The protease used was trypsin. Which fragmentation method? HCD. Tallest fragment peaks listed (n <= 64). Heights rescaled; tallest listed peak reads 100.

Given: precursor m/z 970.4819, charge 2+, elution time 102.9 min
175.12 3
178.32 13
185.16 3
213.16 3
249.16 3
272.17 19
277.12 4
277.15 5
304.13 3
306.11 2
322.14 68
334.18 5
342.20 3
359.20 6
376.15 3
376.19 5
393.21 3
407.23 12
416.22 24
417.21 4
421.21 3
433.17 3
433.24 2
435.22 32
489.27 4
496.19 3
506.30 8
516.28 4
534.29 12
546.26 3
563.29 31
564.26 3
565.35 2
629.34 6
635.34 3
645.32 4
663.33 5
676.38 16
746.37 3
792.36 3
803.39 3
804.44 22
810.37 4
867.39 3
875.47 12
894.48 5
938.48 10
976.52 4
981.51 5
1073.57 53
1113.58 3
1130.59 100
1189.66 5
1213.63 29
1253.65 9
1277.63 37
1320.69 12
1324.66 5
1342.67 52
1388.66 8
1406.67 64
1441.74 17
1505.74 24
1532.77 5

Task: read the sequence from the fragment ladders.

Taking the precursor at m/z 970.4819 with its charge of 2+, we get a neutral mass of 1938.949 Da.

y ions: C-terminus first, starting mass water plus a proton (19.018):
y1 175.12: +156.10 = R
y2 272.17: +97.05 = P
y3 359.20: +87.03 = S
y4 416.22: +57.02 = G
y5 563.29: +147.07 = F
y6 676.38: +113.09 = L/I
y7 804.44: +128.06 = Q
y8 875.47: +71.03 = A
y9 976.52: +101.05 = T
y10 1073.57: +97.05 = P
y11 1130.59: +57.02 = G
y12 1277.63: +147.04 = M(+15.99)
y13 1406.67: +129.04 = E
y14 1505.74: +99.07 = V
How far from the last y ion to MH+? 434.22 = a stretch that the mass alone does not identify

b series read N-terminus first; origin at a proton (1.007):
b? 322.14: +321.13 = a stretch that the mass alone does not identify
b? 435.22: +113.08 = L/I
b? 534.29: +99.07 = V
b? 663.33: +129.04 = E
b? 810.37: +147.04 = M(+15.99)
b? 867.39: +57.02 = G

The steps fix (321.13 Da)LVEM[Oxidation]GPTAQLFGSPR, where a mass stands for residues that they leave open. L stands for leucine or isoleucine, which have the same mass.

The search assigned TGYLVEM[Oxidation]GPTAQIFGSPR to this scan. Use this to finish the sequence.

321.13: TGY, 321.132 by calculation
Total: 1938.951 Da calculated, 1938.949 Da from the precursor.

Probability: 0.99
Peak labels:
1130.59 y11
322.14 b3
1406.67 y13
1073.57 y10
1342.67 y13-CH4SO
1277.63 y12
435.22 b4
563.29 y5
1213.63 y12-CH4SO
1505.74 y14
416.22 y4
804.44 y7
272.17 y2
1441.74 y14-CH4SO
676.38 y6
875.47 y8
534.29 b5
407.23 a4
938.48 precursor-CH4SO++
506.30 a5
1388.66 y13-H2O
359.20 y3
334.18 internal GYL
663.33 b6
277.15 internal YL
645.32 b6-H2O
417.21 b4-H2O
516.28 b5-H2O
810.37 b7
976.52 y9
1113.58 y11-NH3
635.34 a6
213.16 internal LV
792.36 b7-H2O
175.12 y1
342.20 internal LVE
304.13 b3-H2O
433.17 internal VEM[Oxidation]G
249.16 internal YL-CO
185.16 internal LV-CO
746.37 b7-CH4SO
803.39 b8-CH4SO
376.15 internal VEM[Oxidation]
867.39 b8
433.24 internal GYLV